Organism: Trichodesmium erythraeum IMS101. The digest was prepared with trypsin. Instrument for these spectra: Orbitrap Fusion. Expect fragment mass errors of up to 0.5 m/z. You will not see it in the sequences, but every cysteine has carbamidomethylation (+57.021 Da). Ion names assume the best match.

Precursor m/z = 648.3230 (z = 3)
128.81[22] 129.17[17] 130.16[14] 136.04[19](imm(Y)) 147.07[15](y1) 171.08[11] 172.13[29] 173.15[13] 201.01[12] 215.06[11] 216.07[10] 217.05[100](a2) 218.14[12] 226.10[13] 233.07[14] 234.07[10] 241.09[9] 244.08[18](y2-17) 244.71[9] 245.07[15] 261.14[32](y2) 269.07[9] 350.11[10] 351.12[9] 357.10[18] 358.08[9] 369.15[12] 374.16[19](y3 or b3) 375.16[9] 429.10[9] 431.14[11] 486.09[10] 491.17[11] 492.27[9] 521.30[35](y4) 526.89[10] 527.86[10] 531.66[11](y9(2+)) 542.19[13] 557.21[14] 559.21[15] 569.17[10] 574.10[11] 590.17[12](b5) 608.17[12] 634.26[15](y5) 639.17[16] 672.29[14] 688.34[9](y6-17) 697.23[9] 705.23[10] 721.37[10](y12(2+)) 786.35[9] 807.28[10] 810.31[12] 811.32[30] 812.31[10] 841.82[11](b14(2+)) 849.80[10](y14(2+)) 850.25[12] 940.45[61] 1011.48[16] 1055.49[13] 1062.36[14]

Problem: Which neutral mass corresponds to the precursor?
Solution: That works out to 1941.947 Da: (m/z − 1.00728) × 3.

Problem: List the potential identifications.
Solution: MLEESYKNNEAIFLNK - confident